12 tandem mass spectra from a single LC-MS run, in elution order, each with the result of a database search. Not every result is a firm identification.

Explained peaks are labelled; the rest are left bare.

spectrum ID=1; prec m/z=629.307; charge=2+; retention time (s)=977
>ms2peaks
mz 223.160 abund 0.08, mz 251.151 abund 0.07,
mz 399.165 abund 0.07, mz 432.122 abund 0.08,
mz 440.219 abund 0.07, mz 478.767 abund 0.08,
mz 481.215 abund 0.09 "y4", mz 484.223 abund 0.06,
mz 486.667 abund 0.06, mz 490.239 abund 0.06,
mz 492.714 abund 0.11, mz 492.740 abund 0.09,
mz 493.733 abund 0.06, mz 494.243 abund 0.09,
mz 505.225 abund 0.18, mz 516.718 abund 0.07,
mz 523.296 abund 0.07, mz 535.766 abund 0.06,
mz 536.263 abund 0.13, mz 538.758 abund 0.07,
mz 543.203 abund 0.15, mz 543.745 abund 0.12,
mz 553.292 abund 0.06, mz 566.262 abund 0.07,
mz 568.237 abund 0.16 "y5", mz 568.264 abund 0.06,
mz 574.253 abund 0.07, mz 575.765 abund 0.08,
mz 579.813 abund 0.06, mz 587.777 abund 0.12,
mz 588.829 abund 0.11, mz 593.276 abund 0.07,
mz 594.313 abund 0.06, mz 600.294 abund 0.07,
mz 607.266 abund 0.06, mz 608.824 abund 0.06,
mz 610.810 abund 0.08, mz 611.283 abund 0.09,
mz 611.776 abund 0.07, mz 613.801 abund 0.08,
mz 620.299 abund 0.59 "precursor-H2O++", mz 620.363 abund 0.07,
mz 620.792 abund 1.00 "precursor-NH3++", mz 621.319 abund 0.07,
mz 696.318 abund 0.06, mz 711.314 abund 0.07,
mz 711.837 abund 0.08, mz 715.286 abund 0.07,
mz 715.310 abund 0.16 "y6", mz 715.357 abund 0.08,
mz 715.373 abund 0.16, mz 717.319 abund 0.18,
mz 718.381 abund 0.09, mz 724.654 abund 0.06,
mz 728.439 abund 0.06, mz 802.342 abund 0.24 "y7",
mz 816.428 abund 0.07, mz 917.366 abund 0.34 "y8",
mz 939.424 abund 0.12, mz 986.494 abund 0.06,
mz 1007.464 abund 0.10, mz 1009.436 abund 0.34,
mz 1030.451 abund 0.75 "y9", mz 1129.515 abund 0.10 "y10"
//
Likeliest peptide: KVLDSFSNGM[Dioxidation]K, 85%; alternatively something else, 15%
Chemical formula: C53H88N14O19S; Share of listed intensity explained: 41%; Bonds covered: 7 of 10; Protein: Hemoglobin subunit beta (HBB, P02070)

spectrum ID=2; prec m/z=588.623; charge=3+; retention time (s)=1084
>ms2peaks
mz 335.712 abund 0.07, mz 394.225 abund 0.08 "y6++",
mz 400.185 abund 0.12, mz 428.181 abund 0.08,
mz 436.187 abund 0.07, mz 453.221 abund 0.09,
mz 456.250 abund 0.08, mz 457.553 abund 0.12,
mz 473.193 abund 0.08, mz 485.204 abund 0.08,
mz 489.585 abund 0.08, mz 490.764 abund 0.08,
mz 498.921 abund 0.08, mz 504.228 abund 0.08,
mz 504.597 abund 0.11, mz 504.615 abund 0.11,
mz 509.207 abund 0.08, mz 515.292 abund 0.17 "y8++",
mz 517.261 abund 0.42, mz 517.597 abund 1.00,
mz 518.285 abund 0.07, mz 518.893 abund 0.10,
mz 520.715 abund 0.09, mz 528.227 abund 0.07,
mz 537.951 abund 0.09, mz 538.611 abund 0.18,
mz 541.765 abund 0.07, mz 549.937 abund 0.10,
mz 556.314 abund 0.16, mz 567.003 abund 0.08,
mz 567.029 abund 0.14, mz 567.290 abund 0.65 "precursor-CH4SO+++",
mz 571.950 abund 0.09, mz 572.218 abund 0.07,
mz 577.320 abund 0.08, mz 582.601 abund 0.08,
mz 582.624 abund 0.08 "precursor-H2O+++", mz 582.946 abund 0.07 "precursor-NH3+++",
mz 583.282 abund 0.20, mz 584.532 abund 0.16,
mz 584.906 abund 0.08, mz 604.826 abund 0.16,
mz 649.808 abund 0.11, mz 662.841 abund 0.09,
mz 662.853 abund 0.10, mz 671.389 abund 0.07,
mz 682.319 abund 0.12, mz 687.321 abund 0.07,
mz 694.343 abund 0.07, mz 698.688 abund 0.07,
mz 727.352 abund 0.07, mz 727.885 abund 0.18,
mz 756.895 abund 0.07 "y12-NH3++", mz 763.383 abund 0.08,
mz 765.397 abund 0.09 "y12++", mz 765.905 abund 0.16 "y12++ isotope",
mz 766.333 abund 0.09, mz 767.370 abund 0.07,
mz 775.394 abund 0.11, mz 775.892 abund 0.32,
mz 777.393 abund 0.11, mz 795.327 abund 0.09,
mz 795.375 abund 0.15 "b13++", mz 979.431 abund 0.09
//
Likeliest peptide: SM[Oxidation]EQKDIELRDVQ[Deamidated]R, 40%; alternatively something else, 60%

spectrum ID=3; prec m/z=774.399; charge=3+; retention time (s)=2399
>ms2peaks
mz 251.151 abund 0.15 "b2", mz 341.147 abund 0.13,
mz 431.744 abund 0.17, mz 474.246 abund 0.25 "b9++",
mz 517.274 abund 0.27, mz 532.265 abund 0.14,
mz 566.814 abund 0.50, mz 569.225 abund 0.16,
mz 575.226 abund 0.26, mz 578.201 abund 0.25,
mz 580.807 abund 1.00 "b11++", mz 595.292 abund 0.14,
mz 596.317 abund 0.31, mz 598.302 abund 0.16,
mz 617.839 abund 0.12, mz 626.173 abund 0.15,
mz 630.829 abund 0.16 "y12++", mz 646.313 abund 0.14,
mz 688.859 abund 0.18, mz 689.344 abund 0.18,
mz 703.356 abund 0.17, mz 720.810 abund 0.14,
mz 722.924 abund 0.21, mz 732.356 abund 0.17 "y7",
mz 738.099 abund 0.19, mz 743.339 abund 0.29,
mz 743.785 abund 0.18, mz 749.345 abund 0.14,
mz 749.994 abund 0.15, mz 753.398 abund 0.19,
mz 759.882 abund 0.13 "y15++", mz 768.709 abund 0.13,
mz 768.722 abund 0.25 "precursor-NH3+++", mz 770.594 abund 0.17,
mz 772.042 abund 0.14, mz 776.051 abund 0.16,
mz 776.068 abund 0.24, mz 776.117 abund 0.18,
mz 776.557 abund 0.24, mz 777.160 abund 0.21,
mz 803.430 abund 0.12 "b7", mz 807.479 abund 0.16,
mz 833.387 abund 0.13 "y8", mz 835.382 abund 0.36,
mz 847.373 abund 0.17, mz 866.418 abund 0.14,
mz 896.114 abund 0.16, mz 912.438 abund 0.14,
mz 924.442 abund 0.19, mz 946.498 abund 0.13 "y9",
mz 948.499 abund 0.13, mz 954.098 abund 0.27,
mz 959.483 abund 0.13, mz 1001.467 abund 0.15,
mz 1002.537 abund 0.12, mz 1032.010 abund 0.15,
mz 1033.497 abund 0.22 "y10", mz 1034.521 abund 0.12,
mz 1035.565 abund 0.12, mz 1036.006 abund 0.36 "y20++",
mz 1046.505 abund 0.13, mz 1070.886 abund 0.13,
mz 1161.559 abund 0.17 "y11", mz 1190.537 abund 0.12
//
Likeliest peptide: HIPVVT[Formyl]QGSNVQSLTQDDGVAK, 30%; alternatively something else, 70%

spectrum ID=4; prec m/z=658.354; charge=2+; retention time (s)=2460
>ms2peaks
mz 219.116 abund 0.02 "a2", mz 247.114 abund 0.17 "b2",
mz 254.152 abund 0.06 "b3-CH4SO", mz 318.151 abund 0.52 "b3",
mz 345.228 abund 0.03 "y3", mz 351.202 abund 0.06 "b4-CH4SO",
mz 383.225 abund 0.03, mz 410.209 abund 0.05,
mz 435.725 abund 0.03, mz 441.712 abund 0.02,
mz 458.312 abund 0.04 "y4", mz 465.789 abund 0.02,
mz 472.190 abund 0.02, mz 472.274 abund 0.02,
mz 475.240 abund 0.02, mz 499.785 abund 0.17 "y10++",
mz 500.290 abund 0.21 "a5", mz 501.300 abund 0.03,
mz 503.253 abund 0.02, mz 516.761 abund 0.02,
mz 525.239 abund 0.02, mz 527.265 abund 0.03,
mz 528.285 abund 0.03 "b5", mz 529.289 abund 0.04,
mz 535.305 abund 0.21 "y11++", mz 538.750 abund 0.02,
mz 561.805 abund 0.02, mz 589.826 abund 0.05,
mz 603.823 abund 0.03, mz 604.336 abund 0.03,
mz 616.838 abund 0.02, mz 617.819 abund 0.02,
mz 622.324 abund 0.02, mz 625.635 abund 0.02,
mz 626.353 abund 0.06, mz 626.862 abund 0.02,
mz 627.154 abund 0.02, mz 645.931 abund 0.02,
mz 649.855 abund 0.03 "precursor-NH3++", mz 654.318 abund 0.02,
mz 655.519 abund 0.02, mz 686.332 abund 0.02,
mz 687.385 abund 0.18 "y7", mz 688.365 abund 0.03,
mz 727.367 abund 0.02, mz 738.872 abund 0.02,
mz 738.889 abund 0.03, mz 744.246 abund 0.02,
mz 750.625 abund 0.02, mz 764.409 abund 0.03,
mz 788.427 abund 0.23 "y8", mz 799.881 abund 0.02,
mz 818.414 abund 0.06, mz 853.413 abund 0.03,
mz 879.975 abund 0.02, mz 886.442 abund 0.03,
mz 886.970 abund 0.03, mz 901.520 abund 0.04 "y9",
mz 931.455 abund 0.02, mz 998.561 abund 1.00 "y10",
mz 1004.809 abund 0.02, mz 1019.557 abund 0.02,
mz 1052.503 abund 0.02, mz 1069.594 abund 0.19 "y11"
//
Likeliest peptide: M[Oxidation]VAPITGGDIGIR, 99%
Chemical formula: C56H98N16O18S; Share of listed intensity explained: 72%; Bonds covered: 7 of 12; Protein: Syndecan binding protein (SDCBP, A0AAA9SP21)

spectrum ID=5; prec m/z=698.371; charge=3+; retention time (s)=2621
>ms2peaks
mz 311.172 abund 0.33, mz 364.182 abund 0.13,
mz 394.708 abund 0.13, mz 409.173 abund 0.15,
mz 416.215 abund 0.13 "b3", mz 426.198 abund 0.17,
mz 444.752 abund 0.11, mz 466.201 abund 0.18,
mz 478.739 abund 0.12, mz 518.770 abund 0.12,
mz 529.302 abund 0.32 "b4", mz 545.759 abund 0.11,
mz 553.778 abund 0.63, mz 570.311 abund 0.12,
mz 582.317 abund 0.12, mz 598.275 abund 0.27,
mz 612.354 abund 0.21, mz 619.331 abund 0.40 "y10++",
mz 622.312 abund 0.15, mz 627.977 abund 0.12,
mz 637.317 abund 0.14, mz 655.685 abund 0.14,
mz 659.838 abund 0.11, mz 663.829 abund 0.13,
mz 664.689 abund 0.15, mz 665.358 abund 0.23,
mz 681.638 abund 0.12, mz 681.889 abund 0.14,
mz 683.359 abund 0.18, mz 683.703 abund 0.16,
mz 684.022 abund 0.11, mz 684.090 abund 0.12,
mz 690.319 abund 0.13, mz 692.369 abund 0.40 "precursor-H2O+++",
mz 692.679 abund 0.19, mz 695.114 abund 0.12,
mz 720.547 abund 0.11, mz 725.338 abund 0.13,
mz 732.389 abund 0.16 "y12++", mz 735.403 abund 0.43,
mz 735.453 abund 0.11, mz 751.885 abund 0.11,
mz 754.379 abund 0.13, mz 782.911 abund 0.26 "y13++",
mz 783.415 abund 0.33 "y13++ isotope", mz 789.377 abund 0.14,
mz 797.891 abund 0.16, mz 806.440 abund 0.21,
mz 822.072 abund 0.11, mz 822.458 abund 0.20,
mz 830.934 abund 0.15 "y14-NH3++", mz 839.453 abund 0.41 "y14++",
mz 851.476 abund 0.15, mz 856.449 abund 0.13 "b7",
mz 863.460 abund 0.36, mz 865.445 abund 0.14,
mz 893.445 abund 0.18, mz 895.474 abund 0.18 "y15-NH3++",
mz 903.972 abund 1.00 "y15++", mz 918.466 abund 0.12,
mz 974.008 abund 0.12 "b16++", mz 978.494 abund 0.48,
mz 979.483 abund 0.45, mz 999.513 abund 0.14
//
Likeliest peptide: [Carbamidomethyl]-TKELTPEVRENFINFAK, 20%; alternatively TK[Carbamidomethyl]ELTPEVRENFINFAK, 15%; alternatively something else, 65%
Positional isomers that this scan does not fully resolve.

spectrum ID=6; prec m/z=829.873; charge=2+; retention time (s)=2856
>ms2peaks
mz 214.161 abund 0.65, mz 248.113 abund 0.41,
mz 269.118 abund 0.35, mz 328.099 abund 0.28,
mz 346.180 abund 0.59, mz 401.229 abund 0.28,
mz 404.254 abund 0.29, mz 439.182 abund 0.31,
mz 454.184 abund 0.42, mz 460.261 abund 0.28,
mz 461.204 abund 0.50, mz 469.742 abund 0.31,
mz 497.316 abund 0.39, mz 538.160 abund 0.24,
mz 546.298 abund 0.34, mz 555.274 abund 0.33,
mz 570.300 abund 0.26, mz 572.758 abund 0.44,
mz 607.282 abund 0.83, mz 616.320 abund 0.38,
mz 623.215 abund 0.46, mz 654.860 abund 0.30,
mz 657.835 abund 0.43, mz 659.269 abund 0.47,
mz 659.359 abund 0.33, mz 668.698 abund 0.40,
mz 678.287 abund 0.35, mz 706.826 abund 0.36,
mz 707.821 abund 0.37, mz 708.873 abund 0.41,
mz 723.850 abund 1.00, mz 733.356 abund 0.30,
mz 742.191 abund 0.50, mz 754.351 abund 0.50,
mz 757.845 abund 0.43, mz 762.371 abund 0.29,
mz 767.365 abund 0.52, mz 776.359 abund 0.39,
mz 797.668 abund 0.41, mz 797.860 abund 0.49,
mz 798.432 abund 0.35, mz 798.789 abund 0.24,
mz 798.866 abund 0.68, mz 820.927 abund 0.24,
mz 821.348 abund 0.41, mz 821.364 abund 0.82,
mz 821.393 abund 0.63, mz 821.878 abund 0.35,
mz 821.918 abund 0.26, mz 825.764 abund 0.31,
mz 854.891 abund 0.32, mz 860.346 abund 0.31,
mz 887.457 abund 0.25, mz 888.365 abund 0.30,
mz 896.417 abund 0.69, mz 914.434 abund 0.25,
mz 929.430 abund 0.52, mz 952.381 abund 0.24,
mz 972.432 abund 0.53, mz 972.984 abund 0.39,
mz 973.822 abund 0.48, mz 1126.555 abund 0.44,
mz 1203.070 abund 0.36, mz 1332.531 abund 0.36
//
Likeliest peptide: unidentified

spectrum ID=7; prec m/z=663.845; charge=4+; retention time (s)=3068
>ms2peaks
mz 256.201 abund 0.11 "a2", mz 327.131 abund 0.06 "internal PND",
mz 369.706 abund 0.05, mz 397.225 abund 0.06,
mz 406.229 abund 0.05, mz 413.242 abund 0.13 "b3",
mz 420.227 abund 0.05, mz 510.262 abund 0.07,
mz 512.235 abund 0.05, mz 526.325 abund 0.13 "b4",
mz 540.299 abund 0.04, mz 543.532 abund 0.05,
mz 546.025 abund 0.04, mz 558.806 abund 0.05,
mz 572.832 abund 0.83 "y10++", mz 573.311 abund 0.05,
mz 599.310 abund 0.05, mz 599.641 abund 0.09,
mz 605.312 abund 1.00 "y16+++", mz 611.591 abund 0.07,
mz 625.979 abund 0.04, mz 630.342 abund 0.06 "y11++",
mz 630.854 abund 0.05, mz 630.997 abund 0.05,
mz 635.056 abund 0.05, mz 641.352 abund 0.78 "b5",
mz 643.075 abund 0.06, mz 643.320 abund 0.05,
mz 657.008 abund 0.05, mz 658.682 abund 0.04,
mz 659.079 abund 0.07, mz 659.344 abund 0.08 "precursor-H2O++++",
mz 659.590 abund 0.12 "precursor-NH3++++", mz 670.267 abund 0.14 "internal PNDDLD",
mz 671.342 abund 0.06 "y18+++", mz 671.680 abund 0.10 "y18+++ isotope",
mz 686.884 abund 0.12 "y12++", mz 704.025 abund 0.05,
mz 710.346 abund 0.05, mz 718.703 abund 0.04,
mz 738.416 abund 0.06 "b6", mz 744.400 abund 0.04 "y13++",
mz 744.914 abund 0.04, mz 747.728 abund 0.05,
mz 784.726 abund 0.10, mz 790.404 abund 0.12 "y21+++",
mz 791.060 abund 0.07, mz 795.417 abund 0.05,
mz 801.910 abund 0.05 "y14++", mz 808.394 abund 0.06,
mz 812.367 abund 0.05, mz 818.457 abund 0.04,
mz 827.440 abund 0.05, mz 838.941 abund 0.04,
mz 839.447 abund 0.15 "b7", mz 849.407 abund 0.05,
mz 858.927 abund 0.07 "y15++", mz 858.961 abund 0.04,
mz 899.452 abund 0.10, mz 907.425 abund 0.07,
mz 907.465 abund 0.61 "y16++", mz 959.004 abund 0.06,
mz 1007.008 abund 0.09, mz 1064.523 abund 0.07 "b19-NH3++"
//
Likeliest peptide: [Carbamidomethyl]-LLELDPTPNDDLDPGTRKPVSFR, 70%; alternatively something else, 30%

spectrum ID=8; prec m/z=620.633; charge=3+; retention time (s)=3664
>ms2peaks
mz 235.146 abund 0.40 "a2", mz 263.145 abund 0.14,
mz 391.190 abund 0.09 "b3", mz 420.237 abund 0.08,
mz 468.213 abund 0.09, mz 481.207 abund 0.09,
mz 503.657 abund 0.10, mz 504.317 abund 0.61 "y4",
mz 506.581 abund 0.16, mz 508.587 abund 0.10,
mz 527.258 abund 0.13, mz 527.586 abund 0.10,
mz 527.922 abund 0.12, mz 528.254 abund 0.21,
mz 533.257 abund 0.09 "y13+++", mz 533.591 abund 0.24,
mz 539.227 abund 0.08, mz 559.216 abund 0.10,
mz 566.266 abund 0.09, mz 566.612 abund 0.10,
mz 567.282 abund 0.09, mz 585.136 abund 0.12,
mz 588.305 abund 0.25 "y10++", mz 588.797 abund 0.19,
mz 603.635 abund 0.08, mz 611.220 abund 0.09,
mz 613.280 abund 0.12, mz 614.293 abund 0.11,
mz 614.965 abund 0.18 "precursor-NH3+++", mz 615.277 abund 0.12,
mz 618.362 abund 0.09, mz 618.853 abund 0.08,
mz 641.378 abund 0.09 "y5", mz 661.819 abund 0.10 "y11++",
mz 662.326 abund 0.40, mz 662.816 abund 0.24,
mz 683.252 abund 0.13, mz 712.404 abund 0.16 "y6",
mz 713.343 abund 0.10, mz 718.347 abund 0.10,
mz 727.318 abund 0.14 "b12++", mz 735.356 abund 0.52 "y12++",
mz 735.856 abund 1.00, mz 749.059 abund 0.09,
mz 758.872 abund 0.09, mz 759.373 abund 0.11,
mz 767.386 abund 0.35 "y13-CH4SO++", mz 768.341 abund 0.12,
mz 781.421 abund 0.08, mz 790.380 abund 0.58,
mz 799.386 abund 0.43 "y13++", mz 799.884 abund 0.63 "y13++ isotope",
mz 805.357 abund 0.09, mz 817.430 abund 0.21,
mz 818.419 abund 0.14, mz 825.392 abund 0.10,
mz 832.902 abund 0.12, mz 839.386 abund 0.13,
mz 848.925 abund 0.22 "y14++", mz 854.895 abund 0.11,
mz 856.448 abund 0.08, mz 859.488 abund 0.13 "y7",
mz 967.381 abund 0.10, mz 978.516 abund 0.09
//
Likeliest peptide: YVQFM[Oxidation]GGW[Oxidation]FAHPIFK, 70%; alternatively something else, 30%

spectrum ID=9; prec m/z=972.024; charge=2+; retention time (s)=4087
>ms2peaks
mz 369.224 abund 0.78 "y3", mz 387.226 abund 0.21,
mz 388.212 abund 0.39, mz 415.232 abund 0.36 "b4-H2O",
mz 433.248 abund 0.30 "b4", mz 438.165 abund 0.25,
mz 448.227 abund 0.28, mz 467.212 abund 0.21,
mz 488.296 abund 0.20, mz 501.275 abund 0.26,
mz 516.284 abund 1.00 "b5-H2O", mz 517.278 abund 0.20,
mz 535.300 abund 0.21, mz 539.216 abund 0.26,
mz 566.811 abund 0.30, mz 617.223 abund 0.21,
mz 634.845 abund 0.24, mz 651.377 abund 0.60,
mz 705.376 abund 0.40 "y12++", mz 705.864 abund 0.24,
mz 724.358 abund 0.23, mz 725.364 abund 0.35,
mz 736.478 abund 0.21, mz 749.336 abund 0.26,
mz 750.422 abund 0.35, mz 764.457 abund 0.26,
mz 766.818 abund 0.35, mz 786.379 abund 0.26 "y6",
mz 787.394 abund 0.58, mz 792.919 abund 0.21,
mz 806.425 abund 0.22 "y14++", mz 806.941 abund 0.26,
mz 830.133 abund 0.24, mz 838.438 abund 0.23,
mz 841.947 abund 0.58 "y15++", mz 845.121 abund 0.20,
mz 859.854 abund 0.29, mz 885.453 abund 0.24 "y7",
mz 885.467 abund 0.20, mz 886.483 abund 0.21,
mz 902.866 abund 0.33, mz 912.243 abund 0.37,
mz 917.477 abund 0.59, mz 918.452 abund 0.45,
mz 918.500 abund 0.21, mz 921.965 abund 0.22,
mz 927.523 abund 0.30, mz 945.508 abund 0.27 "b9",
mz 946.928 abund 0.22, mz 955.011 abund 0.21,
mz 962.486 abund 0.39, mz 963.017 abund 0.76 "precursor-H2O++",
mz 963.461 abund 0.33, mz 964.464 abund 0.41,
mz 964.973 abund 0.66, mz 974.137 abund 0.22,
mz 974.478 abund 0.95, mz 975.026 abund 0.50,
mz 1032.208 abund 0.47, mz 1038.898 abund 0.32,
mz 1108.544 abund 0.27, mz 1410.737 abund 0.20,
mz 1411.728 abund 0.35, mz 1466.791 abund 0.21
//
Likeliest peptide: FLATTPNSLLVSW[Oxidation]QPPR, 70%; alternatively something else, 30%

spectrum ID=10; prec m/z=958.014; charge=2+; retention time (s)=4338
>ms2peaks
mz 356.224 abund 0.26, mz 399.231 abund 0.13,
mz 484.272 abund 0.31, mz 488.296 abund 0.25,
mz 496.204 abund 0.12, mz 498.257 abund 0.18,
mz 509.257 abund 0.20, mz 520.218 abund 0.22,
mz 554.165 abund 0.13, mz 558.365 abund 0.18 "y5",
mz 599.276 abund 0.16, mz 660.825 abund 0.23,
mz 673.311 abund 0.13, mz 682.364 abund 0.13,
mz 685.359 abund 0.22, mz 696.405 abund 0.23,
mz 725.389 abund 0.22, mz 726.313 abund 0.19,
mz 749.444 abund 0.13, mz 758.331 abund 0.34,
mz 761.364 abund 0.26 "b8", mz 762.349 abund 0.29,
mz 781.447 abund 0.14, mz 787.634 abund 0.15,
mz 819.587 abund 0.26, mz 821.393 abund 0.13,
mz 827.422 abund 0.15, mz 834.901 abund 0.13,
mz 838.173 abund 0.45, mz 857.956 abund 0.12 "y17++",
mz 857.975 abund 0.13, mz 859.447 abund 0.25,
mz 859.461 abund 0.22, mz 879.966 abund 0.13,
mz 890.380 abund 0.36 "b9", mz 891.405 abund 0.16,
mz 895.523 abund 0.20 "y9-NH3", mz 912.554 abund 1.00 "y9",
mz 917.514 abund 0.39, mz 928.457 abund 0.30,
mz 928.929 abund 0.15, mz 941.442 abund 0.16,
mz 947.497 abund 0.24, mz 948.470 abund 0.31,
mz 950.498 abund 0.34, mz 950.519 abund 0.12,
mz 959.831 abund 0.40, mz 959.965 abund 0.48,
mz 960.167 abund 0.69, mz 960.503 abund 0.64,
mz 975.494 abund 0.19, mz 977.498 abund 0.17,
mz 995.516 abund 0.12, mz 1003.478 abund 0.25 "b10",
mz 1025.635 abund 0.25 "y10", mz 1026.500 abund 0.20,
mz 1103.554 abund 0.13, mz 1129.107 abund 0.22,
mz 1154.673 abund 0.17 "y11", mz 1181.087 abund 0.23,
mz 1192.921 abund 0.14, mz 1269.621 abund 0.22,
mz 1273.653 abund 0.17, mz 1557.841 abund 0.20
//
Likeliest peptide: SIM[Oxidation]N[Deamidated]GGLAEIPGLSINLAK, 60%; alternatively something else, 40%

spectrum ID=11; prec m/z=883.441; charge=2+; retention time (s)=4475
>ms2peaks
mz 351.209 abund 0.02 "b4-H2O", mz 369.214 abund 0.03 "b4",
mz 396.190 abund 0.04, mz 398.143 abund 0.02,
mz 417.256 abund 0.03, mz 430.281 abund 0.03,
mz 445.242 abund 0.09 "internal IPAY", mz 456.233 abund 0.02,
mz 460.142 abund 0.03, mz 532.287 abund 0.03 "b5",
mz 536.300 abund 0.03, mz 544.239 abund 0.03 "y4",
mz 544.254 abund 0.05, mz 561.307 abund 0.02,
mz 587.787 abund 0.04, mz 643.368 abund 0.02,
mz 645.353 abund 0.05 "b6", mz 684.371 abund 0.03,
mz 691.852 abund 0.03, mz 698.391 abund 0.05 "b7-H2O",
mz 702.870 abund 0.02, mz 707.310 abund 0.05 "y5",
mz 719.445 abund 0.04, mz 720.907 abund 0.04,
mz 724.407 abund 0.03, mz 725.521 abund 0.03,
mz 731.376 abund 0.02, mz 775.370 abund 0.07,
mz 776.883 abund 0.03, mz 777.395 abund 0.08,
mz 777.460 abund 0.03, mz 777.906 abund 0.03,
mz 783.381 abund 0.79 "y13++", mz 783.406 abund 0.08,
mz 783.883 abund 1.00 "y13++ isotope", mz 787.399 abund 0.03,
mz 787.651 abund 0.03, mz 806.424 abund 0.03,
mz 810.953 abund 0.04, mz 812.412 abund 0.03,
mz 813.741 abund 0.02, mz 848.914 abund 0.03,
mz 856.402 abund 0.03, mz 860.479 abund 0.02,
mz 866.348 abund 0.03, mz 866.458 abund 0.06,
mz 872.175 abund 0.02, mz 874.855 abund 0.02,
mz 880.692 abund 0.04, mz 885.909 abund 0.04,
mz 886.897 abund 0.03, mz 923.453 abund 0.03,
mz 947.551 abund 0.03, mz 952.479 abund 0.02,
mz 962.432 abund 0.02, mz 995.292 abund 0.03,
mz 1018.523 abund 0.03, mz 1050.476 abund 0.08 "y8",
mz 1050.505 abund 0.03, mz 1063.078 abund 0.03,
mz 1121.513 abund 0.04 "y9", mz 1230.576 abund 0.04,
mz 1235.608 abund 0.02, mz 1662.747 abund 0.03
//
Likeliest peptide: SIPAYLAETLYYAM[Dioxidation]K, 30%; alternatively something else, 70%

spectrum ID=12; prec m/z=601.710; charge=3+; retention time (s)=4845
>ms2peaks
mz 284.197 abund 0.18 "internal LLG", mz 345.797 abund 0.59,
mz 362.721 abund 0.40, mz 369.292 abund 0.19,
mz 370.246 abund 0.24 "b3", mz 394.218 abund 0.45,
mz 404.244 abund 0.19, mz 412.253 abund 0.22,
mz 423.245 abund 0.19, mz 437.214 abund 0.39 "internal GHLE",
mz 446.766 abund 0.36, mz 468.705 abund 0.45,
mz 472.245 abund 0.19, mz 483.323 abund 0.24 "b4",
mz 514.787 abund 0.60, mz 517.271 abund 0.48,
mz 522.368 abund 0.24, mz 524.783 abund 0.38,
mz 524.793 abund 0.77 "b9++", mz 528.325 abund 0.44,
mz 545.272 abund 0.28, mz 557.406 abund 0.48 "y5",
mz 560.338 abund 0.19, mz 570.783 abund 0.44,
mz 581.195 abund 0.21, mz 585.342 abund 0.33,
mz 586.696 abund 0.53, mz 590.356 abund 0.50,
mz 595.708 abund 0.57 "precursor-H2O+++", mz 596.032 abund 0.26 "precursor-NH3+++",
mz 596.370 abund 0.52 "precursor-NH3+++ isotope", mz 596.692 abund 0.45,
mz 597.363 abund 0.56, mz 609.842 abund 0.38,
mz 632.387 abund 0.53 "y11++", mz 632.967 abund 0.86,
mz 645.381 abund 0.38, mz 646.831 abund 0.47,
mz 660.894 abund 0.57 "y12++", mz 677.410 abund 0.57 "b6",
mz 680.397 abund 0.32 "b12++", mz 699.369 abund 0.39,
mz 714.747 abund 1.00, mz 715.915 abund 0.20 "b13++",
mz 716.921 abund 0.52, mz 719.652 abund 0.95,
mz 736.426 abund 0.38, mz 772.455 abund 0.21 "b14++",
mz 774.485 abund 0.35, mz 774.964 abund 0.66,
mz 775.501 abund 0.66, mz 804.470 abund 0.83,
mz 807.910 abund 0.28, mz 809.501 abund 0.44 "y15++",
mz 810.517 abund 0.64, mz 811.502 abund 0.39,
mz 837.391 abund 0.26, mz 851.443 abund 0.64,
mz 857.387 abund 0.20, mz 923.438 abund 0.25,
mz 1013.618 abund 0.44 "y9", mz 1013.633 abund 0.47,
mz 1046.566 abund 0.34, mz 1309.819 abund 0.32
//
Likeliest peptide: K[Carbamidomethyl]ALLGHLEEVVLALLK, 45%; alternatively [Carbamidomethyl]-KALLGHLEEVVLALLK, 40%
Positional isomers that this scan does not fully resolve.

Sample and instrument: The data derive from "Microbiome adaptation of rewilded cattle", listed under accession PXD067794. Sample source (organism): Bos taurus. Recorded for this sample: material: feces; setting: rewilded free-ranging herd, forest and coastal foraging; extract: microbial cell protein, in-gel tryptic digest. The proteins were cleaved with trypsin. Mass spectrometer used: timsTOF Pro.